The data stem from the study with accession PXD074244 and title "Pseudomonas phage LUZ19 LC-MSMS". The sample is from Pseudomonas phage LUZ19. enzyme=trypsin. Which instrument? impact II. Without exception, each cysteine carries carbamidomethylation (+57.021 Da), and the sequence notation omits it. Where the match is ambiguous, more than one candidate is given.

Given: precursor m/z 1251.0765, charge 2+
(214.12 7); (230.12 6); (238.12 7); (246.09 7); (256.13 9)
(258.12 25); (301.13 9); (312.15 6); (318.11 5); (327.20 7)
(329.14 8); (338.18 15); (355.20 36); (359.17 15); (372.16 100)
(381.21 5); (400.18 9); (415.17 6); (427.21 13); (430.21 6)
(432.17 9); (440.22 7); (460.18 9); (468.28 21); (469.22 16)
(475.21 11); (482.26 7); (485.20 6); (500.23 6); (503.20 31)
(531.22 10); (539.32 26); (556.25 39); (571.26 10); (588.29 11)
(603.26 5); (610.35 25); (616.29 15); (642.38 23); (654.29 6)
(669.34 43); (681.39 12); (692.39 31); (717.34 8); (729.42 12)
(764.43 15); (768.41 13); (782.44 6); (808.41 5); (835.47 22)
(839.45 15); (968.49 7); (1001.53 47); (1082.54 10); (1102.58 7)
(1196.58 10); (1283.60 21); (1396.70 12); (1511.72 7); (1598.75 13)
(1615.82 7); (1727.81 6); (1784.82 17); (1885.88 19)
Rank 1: AWNMLTGESDLSNNEAVLSMYR
How sure: almost certain, 99%
Calculated mass: 2500.1363 Da
Error: +0.9 ppm
Explained intensity: 50%
Bond coverage: 19 of 21
Protein: Internal virion protein (gp36, A9J7C3)
Protein's organism: Pseudomonas phage
Observed mass: 2500.138 Da
Peak identities: 258.12 (b_2); 301.13 (internal-WN); 338.18 (y_2); 372.16 (b_3); 469.22 (y_3); 475.21 (a_4); 485.20 (b_4-H2O); 503.20 (b_4); 556.25 (y_4); 588.29 (a_5); 616.29 (b_5); 669.34 (y_5); 717.34 (b_6); 768.41 (y_6); 839.45 (y_7); 968.49 (y_8); 1082.54 (y_9); 1196.58 (y_10); 1283.60 (y_11); 1396.70 (y_12); 1511.72 (y_13); 1598.75 (y_14); 1727.81 (y_15); 1784.82 (y_16); 1885.88 (y_17)